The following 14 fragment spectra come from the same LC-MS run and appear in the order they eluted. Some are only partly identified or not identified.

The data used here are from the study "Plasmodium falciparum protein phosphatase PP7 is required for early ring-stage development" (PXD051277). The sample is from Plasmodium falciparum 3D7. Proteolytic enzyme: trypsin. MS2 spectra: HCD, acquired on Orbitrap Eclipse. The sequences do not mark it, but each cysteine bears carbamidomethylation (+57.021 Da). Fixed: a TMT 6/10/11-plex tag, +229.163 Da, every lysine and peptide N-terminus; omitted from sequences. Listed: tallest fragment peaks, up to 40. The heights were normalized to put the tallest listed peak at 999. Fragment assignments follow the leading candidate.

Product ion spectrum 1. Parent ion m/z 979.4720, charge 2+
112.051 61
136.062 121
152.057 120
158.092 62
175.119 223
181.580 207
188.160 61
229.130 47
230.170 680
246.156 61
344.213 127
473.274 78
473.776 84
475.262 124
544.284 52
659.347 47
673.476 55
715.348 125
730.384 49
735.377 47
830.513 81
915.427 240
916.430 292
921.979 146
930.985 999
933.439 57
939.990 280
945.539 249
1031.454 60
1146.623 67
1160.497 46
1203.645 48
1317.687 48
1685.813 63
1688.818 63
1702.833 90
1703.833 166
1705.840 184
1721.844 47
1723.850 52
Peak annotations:
  158.092 y1-17
  175.119 y1
  229.130 y2-17
  230.170 whole tag
  246.156 y2
  344.213 b1
  475.262 y4
  544.284 y5-98
  673.476 a2
  715.348 y7-98
  830.513 b3
  915.427 y9-98
  945.539 b4
Best hit: NKEDAEGNS[Phospho]TQAR
Match probability: 99%
Other contenders: none

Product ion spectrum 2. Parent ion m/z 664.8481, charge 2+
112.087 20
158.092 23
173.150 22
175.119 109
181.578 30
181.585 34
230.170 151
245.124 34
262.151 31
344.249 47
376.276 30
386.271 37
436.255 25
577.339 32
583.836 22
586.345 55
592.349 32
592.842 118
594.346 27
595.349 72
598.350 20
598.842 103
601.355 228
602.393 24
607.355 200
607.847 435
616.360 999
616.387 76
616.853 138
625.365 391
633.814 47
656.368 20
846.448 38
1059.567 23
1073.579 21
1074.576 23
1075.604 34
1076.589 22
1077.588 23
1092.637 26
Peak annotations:
  112.087 imm(R-17)
  158.092 y1-17
  175.119 y1
  230.170 whole tag
  245.124 y2-17
  262.151 y2
  386.271 b1
  656.368 b4-98
Best hit: RNS[Phospho]SITVSR
Match probability: 35%
Other contenders: RNSS[Phospho]ITVSR, 35%; RNSSIT[Phospho]VSR, 15%
The site of the modification is ambiguous.

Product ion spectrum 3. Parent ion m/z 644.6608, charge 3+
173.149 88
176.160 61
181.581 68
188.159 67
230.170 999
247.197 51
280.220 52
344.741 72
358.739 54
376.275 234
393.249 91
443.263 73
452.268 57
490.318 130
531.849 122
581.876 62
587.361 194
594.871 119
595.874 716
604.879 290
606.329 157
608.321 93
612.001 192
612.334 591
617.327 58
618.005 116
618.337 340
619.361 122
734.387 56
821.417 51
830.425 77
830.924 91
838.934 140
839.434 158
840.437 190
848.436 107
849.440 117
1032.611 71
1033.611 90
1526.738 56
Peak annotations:
  230.170 whole tag
  358.739 b2^2
  376.275 y1
  393.249 b3-98^2
  490.318 y2
  608.321 b7-98^2
  612.001 precursor-98^3
  619.361 y3
  734.387 y4
  830.425 y5-18
  848.436 y5
  849.440 y5 iso1
Best hit: KES[Phospho]NSNDENK
Match probability: 90%
Other contenders: KESNS[Phospho]NDENK, 5%
The site of the modification is ambiguous.

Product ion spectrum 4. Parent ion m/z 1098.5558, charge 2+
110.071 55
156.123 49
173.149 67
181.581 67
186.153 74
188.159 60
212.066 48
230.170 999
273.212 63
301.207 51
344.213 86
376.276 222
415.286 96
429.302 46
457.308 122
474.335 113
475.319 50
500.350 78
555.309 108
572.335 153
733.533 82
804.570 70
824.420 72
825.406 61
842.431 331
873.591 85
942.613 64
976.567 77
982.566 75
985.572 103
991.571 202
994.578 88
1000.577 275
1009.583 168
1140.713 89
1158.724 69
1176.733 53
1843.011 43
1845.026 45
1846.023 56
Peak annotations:
  230.170 whole tag
  273.212 a1
  301.207 b1
  376.276 y1
  457.308 b2
  555.309 b3-17
  572.335 b3
  733.533 y2
  804.570 y3
  842.431 b7-98
  873.591 y4-98
  1158.724 y7-98
Best hit: ARDGGSS[Phospho]PTSS[Phospho]AKK
Match probability: 65%
Other contenders: ARDGGS[Phospho]SPTSS[Phospho]AKK, 10%; ARDGGSS[Phospho]PTS[Phospho]SAKK, 10%; ARDGGSS[Phospho]PT[Phospho]SSAKK, 5%
The site of the modification is ambiguous.

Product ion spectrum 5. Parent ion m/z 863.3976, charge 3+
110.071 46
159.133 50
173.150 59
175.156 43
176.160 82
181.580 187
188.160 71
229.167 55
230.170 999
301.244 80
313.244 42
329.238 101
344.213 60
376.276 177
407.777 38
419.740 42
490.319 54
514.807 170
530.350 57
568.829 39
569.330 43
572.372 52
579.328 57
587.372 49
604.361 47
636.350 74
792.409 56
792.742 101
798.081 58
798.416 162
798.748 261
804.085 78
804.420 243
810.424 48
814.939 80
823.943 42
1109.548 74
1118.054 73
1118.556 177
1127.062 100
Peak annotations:
  230.170 whole tag
  301.244 a1
  329.238 b1
  376.276 y1
  568.829 y5^2
  569.330 y5^2 iso1
  572.372 b3
Best hit: VSRS[Phospho]NT[Phospho]CEENECKK
Match probability: 70%
Other contenders: VS[Phospho]RS[Phospho]NTCEENECKK, 10%; VS[Phospho]RSNT[Phospho]CEENECKK, 5%
The site of the modification is ambiguous.

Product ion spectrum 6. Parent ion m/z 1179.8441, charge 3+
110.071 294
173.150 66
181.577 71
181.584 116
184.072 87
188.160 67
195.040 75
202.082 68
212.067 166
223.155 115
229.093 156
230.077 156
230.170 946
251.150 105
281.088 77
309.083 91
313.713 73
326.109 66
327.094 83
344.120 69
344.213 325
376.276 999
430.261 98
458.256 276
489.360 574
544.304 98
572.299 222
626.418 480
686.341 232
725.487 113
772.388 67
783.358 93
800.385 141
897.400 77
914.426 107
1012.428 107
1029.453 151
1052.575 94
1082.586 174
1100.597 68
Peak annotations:
  110.071 imm(H)
  184.072 internal NS-18
  202.082 internal NS
  223.155 internal HI-28
  229.093 internal NN
  230.077 internal ND
  230.170 whole tag
  251.150 internal HI
  313.713 y3^2
  344.120 internal NND
  344.213 b1
  376.276 y1
  430.261 a2
  458.256 b2
  489.360 y2
  544.304 a3
  572.299 b3
  626.418 y3
  686.341 b4
  725.487 y4
  772.388 a5
  783.358 b5-17
  800.385 b5
  897.400 b6-17
  914.426 b6
  1012.428 b7-17
  1029.453 b7
Best hit: NNNNNNDNNNDNDNICS[Phospho]NSNNNVHIK
Match probability: 45%
Other contenders: NNNNNNDNNNDNDNICSNS[Phospho]NNNVHIK, 45%
The site of the modification is ambiguous.

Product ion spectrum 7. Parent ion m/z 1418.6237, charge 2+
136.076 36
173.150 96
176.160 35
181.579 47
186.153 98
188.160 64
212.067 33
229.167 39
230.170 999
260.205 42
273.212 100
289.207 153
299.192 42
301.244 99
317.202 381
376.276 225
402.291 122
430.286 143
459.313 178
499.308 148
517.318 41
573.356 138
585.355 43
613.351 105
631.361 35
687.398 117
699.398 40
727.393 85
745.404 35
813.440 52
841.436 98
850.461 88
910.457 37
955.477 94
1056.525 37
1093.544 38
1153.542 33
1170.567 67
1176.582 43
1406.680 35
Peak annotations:
  136.076 imm(Y)
  230.170 whole tag
  289.207 a1
  317.202 b1
  376.276 y1
  402.291 a2
  430.286 b2
  459.313 y2-64
  499.308 b3-98
  573.356 y3-64
  613.351 b4-98
  687.398 y4-64
  727.393 b5-98
  841.436 b6-98
  850.461 y5-64
  955.477 b7-98
  1056.525 b8-98
  1093.544 y7-64
  1170.567 b9-98
Best hit: SIS[Phospho]NNNNTNTYM[Oxidation]NEYNNM[Oxidation]K
Match probability: 70%
Other contenders: SISNNNNT[Phospho]NTYM[Oxidation]NEYNNM[Oxidation]K, 10%; SISNNNNTNTYM[Oxidation]NEY[Phospho]NNM[Oxidation]K, 5%
The site of the modification is ambiguous.

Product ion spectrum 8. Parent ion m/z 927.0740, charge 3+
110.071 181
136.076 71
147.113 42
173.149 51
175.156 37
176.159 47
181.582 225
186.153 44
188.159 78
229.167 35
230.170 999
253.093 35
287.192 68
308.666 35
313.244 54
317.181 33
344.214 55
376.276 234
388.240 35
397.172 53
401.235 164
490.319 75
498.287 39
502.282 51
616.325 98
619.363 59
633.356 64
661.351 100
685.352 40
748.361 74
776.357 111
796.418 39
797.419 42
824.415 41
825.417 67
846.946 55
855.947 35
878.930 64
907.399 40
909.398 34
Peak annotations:
  110.071 imm(H)
  136.076 imm(Y)
  230.170 whole tag
  287.192 b1
  376.276 y1
  401.235 b2
  490.319 y2
  498.287 b3
  619.363 y3
  633.356 a4
  661.351 b4
  796.418 a5
  824.415 b5
Best hit: GNPYYTSDHDEDQT[Phospho]DLENK
Match probability: 35%
Other contenders: GNPYYTS[Phospho]DHDEDQTDLENK, 35%; GNPYYT[Phospho]SDHDEDQTDLENK, 15%
The site of the modification is ambiguous.

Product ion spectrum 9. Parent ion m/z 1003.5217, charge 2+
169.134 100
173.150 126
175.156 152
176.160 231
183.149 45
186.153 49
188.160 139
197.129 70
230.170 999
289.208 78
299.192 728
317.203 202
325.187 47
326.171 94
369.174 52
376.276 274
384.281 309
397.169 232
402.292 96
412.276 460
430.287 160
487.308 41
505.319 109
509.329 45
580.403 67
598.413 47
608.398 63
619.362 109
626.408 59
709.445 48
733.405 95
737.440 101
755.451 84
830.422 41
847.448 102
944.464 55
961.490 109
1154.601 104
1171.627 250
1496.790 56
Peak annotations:
  230.170 whole tag
  325.187 internal PLN
  326.171 internal PVE
  369.174 a1
  376.276 y1
  397.169 b1
  412.276 b2-98
  487.308 y2-18
  505.319 y2
  509.329 b3-98
  608.398 b4-98
  619.362 y3
  733.405 y4
  737.440 b5-98
  830.422 y5-17
  847.448 y5
  944.464 y6-17
  961.490 y6
  1154.601 y8-17
  1171.627 y8
  1496.790 y11
Best hit: S[Phospho]LPVEPLNNNNEK
Match probability: 99%
Other contenders: none

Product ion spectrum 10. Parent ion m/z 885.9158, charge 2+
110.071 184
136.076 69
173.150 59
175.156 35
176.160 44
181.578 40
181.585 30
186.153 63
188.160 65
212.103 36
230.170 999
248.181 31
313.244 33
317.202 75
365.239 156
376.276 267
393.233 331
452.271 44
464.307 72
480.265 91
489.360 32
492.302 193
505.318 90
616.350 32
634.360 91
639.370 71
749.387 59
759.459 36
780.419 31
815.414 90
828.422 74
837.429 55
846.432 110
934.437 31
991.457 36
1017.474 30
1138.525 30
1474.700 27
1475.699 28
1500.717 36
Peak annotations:
  136.076 imm(Y)
  230.170 whole tag
  365.239 a1
  376.276 y1
  393.233 b1
  464.307 a2
  492.302 b2
  505.318 y2
  616.350 y3-18
  634.360 y3
  639.370 b3
  749.387 y4
Best hit: YVFTS[Phospho]DDEEK
Match probability: 60%
Other contenders: YVFT[Phospho]SDDEEK, 40%
The site of the modification is ambiguous.

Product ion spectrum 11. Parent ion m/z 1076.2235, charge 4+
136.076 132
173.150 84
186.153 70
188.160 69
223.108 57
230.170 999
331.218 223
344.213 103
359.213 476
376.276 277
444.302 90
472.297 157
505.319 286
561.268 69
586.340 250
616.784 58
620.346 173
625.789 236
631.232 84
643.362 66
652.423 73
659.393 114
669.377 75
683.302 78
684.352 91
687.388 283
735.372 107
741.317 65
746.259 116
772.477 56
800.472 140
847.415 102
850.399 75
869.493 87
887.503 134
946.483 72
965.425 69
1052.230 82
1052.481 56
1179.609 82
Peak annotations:
  136.076 imm(Y)
  230.170 whole tag
  331.218 a1
  359.213 b1
  376.276 y1
  444.302 a2
  472.297 b2
  505.319 y2
  561.268 y7^2
  586.340 b3
  616.784 y8-18^2
  620.346 y3
  625.789 y8^2
  659.393 a4
  669.377 b4-18
  683.302 y9^2
  687.388 b4
  735.372 y4
  772.477 a5
  800.472 b5
  850.399 y5
  869.493 b6-18
  887.503 b6
  965.425 y6
  1179.609 b8
Best hit: EINTISYELEDTKS[Phospho]DDEEGDDDERDDDDEK
Match probability: 60%
Other contenders: EINTISYELEDT[Phospho]KSDDEEGDDDERDDDDEK, 35%
The site of the modification is ambiguous.

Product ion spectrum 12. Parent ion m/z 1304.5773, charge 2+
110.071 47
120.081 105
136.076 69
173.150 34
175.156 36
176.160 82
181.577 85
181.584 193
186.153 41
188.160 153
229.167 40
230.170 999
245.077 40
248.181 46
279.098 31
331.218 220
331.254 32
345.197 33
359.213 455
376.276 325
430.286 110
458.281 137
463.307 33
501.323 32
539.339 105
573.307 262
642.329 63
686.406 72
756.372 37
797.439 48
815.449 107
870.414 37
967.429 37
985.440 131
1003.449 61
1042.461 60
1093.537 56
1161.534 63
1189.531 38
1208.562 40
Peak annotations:
  120.081 imm(F)
  136.076 imm(Y)
  230.170 whole tag
  245.077 internal DE
  279.098 internal DY
  331.218 a1
  359.213 b1
  376.276 y1
  430.286 a2
  458.281 b2
  539.339 y2
  573.307 b3
  642.329 b4-98
  686.406 y3
  756.372 b5-98
  797.439 y4-18
  815.449 y4
  870.414 b6-98
  985.440 b7-98
  1042.461 b8-98
  1093.537 y6
  1189.531 b9-98
  1208.562 y7
Best hit: EVDS[Phospho]NNDGFIDYDEFYK
Match probability: 99%
Other contenders: none

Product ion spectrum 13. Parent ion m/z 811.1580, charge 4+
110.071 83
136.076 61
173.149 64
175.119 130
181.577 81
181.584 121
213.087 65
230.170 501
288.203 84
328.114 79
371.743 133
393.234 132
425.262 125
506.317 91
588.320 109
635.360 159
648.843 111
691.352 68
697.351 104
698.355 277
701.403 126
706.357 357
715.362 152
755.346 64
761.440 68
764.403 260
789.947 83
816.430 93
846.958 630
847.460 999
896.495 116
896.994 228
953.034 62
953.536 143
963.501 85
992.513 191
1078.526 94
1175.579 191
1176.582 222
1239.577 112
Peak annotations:
  110.071 imm(H)
  136.076 imm(Y)
  175.119 y1
  230.170 whole tag
  288.203 y2
  328.114 internal PDD
  393.234 b1
  425.262 y3
  506.317 b2
  588.320 internal KDD
  635.360 b3
  701.403 internal DIKD
  764.403 b4
  846.958 b10^2
  847.460 b10^2 iso1
  896.495 b11^2
  896.994 b11^2 iso1
  953.034 b12^2
  992.513 b6
  1239.577 y11-98
Best hit: YLEELDIKDDVLPDDSAS[Phospho]M[Oxidation]IHIR
Match probability: 55%
Other contenders: YLEELDIKDDVLPDDS[Phospho]ASM[Oxidation]IHIR, 45%
The site of the modification is ambiguous.

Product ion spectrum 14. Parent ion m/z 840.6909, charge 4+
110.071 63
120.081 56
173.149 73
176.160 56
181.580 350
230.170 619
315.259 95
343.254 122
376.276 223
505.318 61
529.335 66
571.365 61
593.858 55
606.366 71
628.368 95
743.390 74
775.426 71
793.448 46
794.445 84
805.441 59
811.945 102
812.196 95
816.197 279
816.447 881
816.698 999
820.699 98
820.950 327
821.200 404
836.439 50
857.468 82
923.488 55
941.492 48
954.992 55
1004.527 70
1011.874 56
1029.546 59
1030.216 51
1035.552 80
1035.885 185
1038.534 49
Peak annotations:
  230.170 whole tag
  315.259 a1
  343.254 b1
  376.276 y1
  505.318 y2
  529.335 b5^2
  571.365 b3
  593.858 b6^2
  606.366 y3
  628.368 b7-98^2
  794.445 y5
  816.197 precursor-98^4
  816.447 precursor-98^4 iso1
  816.698 precursor-98^4 iso2
  836.439 precursor-17^4
  857.468 b11-98^2
  923.488 y6
  1038.534 y16-98^2
Best hit: IVEKEES[Phospho]VTEEIVRQEESTTEK
Match probability: 90%
Other contenders: IVEKEESVT[Phospho]EEIVRQEESTTEK, 5%
The site of the modification is ambiguous.